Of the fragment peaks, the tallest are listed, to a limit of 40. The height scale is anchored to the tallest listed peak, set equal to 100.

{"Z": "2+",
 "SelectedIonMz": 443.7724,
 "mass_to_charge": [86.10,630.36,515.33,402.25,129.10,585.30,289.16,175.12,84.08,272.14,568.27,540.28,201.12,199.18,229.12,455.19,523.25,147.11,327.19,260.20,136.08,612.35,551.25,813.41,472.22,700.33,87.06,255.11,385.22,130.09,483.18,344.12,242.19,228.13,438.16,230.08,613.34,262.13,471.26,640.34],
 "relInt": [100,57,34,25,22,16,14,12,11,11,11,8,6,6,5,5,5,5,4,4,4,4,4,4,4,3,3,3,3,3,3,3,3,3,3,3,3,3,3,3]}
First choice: KKLN(deam)INR
Probability correct: 90%
Modified residues: deamidation on N4
Formula: C38H71N13O11
Theoretical neutral mass: 885.5396 Da
Error: -10.5 ppm
Matched intensity: 60%
Bond coverage: 4 of 6
Peak identities:
- imm K-17, 84.08
- imm L/I, 86.10
- imm N, 87.06
- y_1, 175.12
- int(LN(deam)-28), 201.12
- int(IN), 228.13
- int(LN(deam)), 229.12
- int(KL), 242.19
- y_2-17, 272.14
- y_2, 289.16
- y_3-17, 385.22
- y_3, 402.25
- y_5-17, 613.34
- y_5, 630.36

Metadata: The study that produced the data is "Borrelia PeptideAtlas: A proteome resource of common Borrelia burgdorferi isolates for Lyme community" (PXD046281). Origin (species): Borreliella burgdorferi.